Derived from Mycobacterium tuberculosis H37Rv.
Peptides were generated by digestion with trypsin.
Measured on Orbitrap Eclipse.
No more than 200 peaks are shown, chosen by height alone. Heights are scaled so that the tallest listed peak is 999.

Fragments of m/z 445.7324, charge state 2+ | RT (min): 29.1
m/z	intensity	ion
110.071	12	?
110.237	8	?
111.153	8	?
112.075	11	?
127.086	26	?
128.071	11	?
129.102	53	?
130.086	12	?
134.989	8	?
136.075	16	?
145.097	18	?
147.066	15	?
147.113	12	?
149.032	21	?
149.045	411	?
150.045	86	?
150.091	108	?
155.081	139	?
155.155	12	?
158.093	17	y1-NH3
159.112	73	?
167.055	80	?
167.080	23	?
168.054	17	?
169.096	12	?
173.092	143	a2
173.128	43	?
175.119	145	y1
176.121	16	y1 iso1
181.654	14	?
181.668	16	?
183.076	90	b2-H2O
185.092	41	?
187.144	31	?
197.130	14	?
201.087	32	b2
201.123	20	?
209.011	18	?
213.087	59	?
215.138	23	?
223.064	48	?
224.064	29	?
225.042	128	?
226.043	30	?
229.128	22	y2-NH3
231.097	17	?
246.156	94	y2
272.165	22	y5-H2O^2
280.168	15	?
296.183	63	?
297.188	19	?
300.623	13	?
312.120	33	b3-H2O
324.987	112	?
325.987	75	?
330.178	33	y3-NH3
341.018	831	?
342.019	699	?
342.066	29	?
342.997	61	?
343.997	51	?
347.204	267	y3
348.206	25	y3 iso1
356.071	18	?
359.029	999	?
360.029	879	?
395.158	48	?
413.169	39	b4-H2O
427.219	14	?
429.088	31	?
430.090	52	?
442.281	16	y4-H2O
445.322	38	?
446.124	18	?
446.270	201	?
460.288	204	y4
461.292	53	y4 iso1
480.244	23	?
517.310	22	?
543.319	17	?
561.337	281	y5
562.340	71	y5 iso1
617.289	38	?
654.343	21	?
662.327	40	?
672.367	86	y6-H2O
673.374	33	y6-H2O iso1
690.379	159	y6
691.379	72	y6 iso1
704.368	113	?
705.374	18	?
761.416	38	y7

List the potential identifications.
EAETLTAR - near certain, 99%

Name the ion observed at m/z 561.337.
m/z 561.337 is y5: the last 5 residues (TLTAR), charge 1+.

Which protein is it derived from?
Uncharacterized protein Rv3788 (Rv3788, P9WKW7), residues 118 to 125.